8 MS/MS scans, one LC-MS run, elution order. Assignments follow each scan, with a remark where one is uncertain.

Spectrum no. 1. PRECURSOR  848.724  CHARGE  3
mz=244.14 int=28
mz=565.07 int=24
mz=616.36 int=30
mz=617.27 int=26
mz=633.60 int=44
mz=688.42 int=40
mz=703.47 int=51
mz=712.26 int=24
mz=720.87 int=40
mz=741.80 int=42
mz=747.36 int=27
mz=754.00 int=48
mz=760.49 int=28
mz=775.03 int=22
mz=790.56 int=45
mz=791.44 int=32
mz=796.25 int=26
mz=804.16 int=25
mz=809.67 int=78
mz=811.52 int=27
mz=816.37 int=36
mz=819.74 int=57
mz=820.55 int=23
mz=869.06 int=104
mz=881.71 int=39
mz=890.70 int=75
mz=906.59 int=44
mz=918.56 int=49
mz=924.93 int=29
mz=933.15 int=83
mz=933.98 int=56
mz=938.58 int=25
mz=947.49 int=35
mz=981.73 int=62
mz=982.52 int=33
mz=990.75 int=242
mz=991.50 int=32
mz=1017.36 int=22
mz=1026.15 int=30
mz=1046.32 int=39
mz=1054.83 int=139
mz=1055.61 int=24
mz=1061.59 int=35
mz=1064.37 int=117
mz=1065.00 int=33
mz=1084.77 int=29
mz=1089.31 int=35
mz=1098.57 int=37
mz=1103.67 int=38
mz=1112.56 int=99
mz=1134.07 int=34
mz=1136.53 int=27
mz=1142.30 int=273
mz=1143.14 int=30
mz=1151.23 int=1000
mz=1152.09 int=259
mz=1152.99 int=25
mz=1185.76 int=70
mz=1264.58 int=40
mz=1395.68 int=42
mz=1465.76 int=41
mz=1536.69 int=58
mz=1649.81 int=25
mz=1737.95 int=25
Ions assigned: 244.14 y2; 688.42 y6; 747.36 b8-H2O; 754.00 y13 2+; 811.52 y14 2+; 890.70 y16 2+; 918.56 y8; 990.75 y18 2+; 1026.15 y19 2+; 1054.83 y20 2+; 1142.30 b22-H2O 2+; 1151.23 b22 2+; 1185.76 y22 2+; 1264.58 y11; 1395.68 b14
Candidate sequences:
1) SSFDGASLASDKNDCKTESKNDPK [90%]

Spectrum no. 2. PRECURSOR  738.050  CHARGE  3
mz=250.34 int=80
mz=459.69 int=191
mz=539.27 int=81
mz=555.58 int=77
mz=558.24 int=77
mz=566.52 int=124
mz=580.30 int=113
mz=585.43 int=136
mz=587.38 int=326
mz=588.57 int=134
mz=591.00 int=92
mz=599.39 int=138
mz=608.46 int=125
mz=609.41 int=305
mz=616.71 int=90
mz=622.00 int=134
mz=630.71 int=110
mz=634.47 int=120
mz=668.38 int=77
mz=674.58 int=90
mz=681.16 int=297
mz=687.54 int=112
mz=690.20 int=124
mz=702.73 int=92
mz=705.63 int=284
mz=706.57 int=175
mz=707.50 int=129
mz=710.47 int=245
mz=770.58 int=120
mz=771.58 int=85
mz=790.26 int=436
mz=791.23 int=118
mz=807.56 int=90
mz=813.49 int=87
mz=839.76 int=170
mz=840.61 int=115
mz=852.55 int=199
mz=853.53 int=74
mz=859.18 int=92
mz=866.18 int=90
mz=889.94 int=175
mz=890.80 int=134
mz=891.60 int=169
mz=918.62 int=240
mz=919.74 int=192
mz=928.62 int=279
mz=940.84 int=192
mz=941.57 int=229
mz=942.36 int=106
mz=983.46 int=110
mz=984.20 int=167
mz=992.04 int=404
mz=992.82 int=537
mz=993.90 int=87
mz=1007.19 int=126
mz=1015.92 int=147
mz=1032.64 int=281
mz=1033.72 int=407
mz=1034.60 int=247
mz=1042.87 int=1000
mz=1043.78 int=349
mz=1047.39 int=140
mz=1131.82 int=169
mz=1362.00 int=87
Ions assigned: 558.24 y11-NH3 2+; 566.52 y11 2+; 587.38 y6; 588.57 y6 13C; 591.00 b11 2+; 630.71 y12 2+; 634.47 b6; 681.16 y13 2+; 687.54 b7-H2O; 702.73 y7; 705.63 b7; 790.26 y15 2+; 813.49 b15 2+ or y8-H2O; 839.76 y16 2+; 852.55 b8; 853.53 b8 13C; 889.94 y17 2+; 918.62 y9; 940.84 y18 2+; 941.57 b18 2+; 992.04 y19 2+; 1032.64 y10; 1033.72 b20 2+; 1042.87 y20 2+; 1131.82 y11
Candidate sequences:
1) KTCTTVAFTQVNSEDKGALAK [90%]

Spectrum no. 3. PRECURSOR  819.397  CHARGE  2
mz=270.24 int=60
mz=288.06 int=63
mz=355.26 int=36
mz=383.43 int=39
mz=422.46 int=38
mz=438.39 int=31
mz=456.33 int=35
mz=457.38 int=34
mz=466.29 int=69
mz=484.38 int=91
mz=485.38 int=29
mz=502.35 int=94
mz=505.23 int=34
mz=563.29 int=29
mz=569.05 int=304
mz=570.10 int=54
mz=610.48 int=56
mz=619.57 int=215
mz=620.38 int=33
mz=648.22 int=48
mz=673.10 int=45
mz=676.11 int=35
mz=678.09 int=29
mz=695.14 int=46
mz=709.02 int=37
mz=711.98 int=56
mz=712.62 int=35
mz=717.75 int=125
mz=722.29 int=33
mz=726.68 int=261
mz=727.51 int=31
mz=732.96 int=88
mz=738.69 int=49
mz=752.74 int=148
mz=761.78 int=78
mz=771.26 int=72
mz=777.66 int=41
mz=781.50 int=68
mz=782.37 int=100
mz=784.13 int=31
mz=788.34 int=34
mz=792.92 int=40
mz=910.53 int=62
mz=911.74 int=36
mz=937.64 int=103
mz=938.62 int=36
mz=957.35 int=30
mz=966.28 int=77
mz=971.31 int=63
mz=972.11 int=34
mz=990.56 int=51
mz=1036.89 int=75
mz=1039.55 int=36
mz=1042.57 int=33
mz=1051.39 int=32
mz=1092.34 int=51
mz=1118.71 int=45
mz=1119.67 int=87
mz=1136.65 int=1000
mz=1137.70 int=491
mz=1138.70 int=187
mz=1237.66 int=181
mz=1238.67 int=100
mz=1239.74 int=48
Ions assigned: 270.24 b3-H2O; 422.46 y3; 484.38 b5-H2O; 485.38 b5-H2O 13C; 502.35 b5; 569.05 y9 2+; 619.57 y10 2+; 726.68 y12 2+; 781.50 y6; 910.53 y7; 1039.55 y8; 1118.71 y9-H2O; 1119.67 y9-NH3; 1136.65 y9; 1137.70 y9 13C; 1237.66 y10; 1238.67 y10 13C
Candidate sequences:
1) ADTLTPEECQQFKK [90%]

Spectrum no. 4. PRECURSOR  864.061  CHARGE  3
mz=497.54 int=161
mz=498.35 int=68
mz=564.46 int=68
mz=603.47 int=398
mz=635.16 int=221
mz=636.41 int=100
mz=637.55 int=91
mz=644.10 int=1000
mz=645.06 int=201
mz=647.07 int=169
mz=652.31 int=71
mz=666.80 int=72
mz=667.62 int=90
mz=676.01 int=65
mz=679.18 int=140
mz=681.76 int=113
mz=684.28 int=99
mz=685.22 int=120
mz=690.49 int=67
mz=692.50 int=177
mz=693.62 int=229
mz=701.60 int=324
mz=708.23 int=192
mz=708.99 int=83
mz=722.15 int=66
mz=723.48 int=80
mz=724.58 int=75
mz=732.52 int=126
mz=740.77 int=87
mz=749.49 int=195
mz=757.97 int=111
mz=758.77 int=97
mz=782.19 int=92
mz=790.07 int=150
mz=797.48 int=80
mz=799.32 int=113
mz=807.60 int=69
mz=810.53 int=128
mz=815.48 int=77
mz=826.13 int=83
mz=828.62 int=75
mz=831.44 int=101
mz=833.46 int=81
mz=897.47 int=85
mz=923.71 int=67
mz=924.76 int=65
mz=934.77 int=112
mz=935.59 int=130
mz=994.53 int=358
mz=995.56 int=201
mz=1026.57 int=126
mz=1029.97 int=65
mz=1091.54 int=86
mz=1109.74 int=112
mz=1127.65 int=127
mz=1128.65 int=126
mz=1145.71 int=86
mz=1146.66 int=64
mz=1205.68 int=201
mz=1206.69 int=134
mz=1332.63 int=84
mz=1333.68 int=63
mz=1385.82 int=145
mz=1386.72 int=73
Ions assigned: 564.46 b11 2+; 603.47 y11 2+; 647.07 y12 2+; 652.31 y5; 693.62 b14 2+; 723.48 y6; 732.52 y14 2+; 782.19 y15 2+; 790.07 b16-H2O 2+; 810.53 y7; 897.47 y8; 934.77 b19 2+; 994.53 y9; 995.56 y9 13C; 1091.54 y10-NH3 or b22 2+; 1127.65 b11; 1205.68 y11; 1206.69 y11 13C; 1385.82 b14; 1386.72 b14 13C
Candidate sequences:
1) SVCGHLENTSVGNSPNPSSAENSFR [90%]

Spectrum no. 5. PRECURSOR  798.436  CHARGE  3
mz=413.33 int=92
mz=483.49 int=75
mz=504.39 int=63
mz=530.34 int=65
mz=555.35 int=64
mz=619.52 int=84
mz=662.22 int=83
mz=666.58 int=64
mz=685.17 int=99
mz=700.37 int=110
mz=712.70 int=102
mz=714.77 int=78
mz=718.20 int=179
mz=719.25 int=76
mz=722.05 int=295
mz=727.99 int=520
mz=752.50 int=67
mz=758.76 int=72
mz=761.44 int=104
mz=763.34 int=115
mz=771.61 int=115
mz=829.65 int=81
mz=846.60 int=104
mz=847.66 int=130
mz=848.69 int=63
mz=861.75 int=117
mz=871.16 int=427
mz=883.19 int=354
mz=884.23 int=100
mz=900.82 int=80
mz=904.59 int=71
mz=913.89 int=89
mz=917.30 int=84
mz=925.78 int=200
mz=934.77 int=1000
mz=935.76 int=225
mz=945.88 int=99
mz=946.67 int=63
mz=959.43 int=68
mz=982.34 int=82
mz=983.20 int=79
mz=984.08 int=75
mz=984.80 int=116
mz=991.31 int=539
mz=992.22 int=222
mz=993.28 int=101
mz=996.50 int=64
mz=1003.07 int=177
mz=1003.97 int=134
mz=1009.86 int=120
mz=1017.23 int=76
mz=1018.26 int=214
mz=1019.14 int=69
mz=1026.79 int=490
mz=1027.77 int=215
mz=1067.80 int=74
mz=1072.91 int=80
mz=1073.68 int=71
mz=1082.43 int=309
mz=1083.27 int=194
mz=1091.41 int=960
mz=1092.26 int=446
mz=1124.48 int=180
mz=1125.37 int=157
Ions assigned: 413.33 b4; 504.39 y4; 619.52 y5; 700.37 b7; 718.20 y6 or b13 2+; 727.99 y19 3+; 846.60 y7; 847.66 y14 2+; 883.19 y15 2+; 934.77 y16 2+; 945.88 b17 2+; 959.43 y8; 991.31 y17 2+; 1003.07 b18 2+; 1026.79 y18 2+; 1091.41 y19 2+; 1124.48 b20 2+
Candidate sequences:
1) LVEALCAEHQINLIKVDDNKK [90%]

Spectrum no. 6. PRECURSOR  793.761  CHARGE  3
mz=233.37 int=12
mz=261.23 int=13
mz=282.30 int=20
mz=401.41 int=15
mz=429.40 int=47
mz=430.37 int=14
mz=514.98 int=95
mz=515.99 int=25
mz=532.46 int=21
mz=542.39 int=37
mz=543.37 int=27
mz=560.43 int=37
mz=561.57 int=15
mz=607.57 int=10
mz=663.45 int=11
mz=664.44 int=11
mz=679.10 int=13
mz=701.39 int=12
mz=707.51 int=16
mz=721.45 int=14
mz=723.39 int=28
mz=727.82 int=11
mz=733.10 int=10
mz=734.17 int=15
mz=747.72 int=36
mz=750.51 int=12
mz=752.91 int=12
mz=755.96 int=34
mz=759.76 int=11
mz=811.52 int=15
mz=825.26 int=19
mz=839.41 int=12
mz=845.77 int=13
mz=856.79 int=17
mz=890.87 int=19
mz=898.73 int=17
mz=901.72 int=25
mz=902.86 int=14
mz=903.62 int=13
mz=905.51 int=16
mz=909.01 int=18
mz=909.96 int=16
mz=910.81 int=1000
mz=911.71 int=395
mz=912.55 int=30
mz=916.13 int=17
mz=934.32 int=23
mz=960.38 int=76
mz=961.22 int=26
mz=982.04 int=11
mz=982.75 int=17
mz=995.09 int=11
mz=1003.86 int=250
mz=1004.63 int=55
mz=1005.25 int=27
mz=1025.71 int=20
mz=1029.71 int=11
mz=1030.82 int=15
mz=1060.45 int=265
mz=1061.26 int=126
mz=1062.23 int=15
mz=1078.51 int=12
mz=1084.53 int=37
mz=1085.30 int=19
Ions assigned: 542.39 b5-H2O; 560.43 b5; 561.57 b5 13C; 910.81 y16 2+; 1003.86 y18 2+; 1025.71 y9; 1060.45 y19 2+
Candidate sequences:
1) LFLSVPTEEPLKQSFTCALQK [90%]

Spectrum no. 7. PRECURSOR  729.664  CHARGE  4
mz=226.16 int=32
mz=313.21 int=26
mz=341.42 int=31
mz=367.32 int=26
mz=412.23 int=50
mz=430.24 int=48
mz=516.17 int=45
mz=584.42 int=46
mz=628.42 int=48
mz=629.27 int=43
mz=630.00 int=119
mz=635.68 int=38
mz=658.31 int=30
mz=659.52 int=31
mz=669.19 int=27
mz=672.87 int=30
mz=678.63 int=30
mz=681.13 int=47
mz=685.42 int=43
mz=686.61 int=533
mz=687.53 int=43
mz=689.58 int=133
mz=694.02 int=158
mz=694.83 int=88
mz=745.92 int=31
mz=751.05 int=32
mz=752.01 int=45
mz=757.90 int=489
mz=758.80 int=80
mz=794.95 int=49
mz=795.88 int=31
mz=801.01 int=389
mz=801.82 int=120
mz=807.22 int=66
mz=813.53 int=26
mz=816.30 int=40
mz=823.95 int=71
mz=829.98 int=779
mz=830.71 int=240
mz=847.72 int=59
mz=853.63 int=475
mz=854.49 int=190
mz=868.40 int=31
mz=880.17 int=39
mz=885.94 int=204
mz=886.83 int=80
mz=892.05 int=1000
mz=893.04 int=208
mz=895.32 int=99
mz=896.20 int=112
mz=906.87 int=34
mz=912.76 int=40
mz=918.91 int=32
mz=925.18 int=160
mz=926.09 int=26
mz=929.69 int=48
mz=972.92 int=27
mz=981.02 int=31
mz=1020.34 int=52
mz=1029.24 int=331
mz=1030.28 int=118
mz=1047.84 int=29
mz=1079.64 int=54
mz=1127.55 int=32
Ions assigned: 757.90 b16 2+; 801.01 y14 2+ or b17 2+; 829.98 y15 2+
Candidate sequences:
1) GALGATPQLMAVFGSLSLYALGLLLPWR [45%]

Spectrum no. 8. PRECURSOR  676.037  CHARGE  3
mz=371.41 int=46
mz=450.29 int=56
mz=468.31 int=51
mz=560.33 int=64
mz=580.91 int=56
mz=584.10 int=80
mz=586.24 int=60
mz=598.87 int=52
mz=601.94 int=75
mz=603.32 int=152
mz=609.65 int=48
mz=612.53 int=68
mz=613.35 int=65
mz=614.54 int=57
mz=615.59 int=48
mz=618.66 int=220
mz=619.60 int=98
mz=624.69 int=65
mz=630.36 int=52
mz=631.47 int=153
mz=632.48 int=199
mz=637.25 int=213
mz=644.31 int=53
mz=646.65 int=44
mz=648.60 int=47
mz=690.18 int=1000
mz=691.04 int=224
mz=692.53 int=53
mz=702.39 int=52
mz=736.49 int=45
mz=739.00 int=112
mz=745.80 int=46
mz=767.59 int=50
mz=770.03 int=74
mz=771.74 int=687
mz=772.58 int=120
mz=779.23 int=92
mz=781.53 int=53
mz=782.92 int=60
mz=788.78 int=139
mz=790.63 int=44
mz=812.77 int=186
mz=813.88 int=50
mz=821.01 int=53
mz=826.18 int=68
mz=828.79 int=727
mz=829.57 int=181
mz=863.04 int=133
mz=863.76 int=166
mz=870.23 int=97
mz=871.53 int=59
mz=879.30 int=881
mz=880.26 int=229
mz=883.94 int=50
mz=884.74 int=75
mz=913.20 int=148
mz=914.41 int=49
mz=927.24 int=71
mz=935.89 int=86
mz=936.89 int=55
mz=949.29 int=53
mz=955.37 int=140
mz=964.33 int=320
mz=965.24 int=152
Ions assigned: 630.36 b6-H2O; 690.18 y13 2+; 702.39 b7-NH3; 771.74 y14 2+; 828.79 y15 2+; 879.30 y16 2+; 935.89 y17 2+; 964.33 y18 2+
Candidate sequences:
1) VGLTNYAAAYCTGLLLARR [90%]

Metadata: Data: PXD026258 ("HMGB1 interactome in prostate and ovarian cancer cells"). The analysed material came from Homo sapiens. Recorded for this sample: material: cancer cells. Proteins were proteolysed with trypsin. Mass spectrometer: LTQ Orbitrap Velos. Fragmentation method: CID. Fragment masses are of low resolution, good to about 0.5 m/z.